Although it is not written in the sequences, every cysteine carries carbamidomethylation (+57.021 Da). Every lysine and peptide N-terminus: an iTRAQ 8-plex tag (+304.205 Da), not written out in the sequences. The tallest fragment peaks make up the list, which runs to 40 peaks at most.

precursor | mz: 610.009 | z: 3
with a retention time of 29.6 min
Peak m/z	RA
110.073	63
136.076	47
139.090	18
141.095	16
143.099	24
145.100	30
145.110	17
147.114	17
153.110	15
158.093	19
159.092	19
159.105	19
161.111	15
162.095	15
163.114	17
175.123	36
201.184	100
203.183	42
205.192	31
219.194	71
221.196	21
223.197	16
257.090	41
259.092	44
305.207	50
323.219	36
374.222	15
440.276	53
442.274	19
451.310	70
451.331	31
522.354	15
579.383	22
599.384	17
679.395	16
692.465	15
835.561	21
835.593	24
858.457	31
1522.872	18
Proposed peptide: HSTLDFMLGAK - 0.99
PTMs: only the fixed ones; Elemental formula: C68[13C]14H134N20[15N]2O22S; Calculated monoisotopic mass: 1827.0174 Da; Bond coverage: 6 of 10; From protein: PABS domain-containing protein (SMS, A0ABI7VXD0); Protein's organism: Felis catus; Precursor neutral mass: 1827.005 Da; Order not shown by the fragments: S2-D5, F6-M7
Assigned peaks: 451.31 [y1], 110.07 [immonium H], 858.46 [b5], 579.38 [y3], 442.27 [b1], 692.47 [y4], 522.35 [y2]

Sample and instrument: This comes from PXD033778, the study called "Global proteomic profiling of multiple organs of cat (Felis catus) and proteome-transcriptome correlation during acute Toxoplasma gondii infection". Source species: Felis catus. Experimental condition: time: 7 days post-infection. Enzyme: trypsin. Acquisition was done on TripleTOF 5600.